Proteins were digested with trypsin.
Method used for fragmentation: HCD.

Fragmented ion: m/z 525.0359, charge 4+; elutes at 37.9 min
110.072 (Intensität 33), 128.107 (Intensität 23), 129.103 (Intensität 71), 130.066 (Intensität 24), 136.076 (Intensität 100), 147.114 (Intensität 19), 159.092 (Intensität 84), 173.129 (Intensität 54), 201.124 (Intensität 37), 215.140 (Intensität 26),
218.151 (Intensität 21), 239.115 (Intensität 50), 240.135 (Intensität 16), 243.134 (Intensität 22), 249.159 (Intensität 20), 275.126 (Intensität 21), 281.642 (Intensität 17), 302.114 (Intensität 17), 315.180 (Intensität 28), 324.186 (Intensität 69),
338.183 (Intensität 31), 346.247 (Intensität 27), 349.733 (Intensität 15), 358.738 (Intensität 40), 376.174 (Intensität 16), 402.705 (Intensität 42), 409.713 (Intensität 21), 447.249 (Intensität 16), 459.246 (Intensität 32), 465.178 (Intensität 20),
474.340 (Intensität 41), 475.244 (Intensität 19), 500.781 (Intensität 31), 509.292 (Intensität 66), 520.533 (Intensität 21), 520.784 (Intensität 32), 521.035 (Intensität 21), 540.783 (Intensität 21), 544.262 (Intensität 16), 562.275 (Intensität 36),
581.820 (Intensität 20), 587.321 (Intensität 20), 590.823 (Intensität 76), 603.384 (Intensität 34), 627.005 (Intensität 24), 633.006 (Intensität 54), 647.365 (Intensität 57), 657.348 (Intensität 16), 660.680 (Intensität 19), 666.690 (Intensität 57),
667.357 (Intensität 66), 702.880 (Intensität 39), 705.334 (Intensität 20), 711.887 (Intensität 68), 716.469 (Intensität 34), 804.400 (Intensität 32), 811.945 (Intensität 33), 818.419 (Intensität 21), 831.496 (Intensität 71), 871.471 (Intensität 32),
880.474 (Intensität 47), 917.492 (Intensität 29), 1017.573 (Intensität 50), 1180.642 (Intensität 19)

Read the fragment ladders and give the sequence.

With a charge of 4+, the precursor at m/z 525.0359 amounts to 2096.114 Da as a neutral molecule.

We read the y series from the C-terminus, starting from water plus a proton (19.018):
y1 147.114: +128.096 = K
y2 218.151: +71.037 = A
y3 346.247: +128.096 = K
y4 474.340: +128.093 = K
y5 603.384: +129.044 = E
y6 716.469: +113.085 = L/I
y7 831.496: +115.027 = D
y8 1017.573: +186.077 = W
y9 1180.642: +163.069 = Y
From the final y ion to the full peptide (MH+): 916.48 = a gap of unknown composition

Series: b; read from: N-terminus; start: a proton (1.007):
b2 201.124: +200.117 = possibly L/I + S, or T + V
b3 338.183: +137.059 = H
b4 475.244: +137.061 = H
b5 562.275: +87.031 = S
b7 804.400: +242.125 = possibly E + L/I, or K + N
b8 917.492: +113.092 = L/I

Partial sequence: <200.117>HHS<242.125>LYWDLEKKAK. L stands for leucine or isoleucine, which have the same mass.

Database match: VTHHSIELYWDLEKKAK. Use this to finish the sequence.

200.117 Da is VT, whose residues add up to 200.116.
242.125 Da is IE, whose residues add up to 242.127.
The peptide's calculated mass is 2096.105 Da.

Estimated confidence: 99%
Ion assignments: immonium H = 110.072, y(1)-H2O = 129.103, immonium Y = 136.076, y(1) = 147.114, immonium W = 159.092, a(2) = 173.129, b(2) = 201.124, int(IE-CO) = 215.140, y(2) = 218.151, int(TH) = 239.115, int(IE) = 243.134, int(HH) = 275.126, b(5)^2 = 281.642, int(WD) = 302.114, b(3) = 338.183, y(3) = 346.247, y(6)-H2O^2 = 349.733, y(6)^2 = 358.738, int(THH) = 376.174, b(7)^2 = 402.705, a(4) = 447.249, b(8)^2 = 459.246, int(YWD) = 465.178, y(4) = 474.340, b(4) = 475.244, y(8)-NH3^2 = 500.781, y(8)^2 = 509.292, prec-H2O^4 = 520.533, prec-NH3^4 = 520.784, prec-NH3^4 13C = 521.035, b(9)^2 = 540.783, b(5)-H2O = 544.262, b(5) = 562.275, y(9)-H2O^2 = 581.820, y(14)^3 = 587.321, y(9)^2 = 590.823, y(5) = 603.384, y(15)^3 = 633.006, y(10)^2 = 647.365, b(6)-H2O = 657.348, y(16)^3 = 666.690, y(11)-H2O^2 = 702.880, y(11)^2 = 711.887, y(6) = 716.469, b(7) = 804.400, y(13)^2 = 811.945, y(7) = 831.496, y(14)-H2O^2 = 871.471, y(14)^2 = 880.474, b(8) = 917.492, y(8) = 1017.573, y(9) = 1180.642